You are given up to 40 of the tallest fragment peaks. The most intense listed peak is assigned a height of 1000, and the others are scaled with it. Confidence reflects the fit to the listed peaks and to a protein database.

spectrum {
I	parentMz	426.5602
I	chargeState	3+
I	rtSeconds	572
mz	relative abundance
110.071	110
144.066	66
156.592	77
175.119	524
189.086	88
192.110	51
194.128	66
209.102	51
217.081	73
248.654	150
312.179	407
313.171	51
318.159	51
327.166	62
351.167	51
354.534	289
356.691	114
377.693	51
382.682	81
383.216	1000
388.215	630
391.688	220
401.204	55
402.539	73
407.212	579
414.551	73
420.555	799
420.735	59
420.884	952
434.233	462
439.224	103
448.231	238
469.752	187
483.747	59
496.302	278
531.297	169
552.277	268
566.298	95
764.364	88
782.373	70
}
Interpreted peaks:
imm H	110.071
y_2(2+)	156.592
y_1	175.119
int SE-CO	189.086
y_3(2+)	192.110
int AH	209.102
int SE	217.081
y_4(2+)	248.654
y_2	312.179
y_5(2+)	313.171
b_5-H2O(2+)	318.159
b_5(2+)	327.166
y_6(2+)	356.691
b_6-H2O(2+)	382.682
y_3	383.216
b_6(2+)	391.688
p-H2O(3+)	420.555
y_7(2+)	420.735
p-NH3(3+)	420.884
b_7-H2O(2+)	439.224
b_7(2+)	448.231
b_8(2+)	483.747
y_4	496.302
b_9(2+)	552.277
b_4	566.298
b_6-H2O	764.364
b_6	782.373
Possible sequences:
1. [Carbamidomethyl]-DKHKSEIAHR [0.15]
2. DKH[Carbamidomethyl]KSEIAHR [0.10]
3. DK[Carbamidomethyl]HKSEIAHR [0.05]
Same sequence; the site is what is uncertain.

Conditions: Peptides were produced with trypsin as the protease. Precursor fragmentation: HCD.